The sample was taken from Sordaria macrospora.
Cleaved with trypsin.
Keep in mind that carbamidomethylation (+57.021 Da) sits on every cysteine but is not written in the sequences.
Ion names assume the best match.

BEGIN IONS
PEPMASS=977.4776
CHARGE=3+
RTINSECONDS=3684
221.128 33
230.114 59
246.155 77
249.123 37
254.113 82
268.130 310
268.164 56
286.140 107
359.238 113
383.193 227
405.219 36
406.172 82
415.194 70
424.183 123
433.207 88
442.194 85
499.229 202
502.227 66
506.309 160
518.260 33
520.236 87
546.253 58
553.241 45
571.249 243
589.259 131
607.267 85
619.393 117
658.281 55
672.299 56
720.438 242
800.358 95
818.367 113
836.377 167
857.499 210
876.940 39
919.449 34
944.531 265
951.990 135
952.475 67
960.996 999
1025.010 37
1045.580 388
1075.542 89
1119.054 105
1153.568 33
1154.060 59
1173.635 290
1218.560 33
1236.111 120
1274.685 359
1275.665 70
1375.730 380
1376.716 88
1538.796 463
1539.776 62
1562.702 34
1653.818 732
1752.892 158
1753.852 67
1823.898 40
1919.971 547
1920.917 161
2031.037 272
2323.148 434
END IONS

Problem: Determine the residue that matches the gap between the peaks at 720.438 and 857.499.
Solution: gap=137.061; residue=histidine (H); residue mass=137.059

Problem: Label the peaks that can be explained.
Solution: y2 at 246.155; y3 at 359.238; y4 at 506.309; y5 at 619.393; y6 at 720.438; y7 at 857.499; y8 at 944.531; y9 at 1045.580; y10 at 1173.635; y11 at 1274.685; y12 at 1375.730; y13 at 1538.796; y14 at 1653.818; y15 at 1752.892; y15(2+) at 876.940; y16 at 1823.898; y17(2+) at 960.996; y18(2+) at 1025.010; y19(2+) at 1075.542; y20(2+) at 1119.054; y22(2+) at 1236.111; y25(3+) at 919.449; b6 at 607.267; y17-18(2+) at 951.990; y17-17(2+) at 952.475; y18-18 at 2031.037; y21-18(2+) at 1153.568; y21-17(2+) at 1154.060; b3-18 at 254.113; b5-18 at 442.194; b6-18 at 589.259; int. TF-28 at 221.128; int. TQ at 230.114; int. TF at 249.123; int. PST-18 at 268.130; int. PAV at 268.164; int. PST at 286.140; int. PAVD at 383.193; int. PSTF at 433.207; int. PSTFS at 520.236; int. PAVDY at 546.253

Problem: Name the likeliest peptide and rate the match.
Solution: SSPSTFSSTQPAVDYTTQTSHTLFLAR
Posterior probability: 99%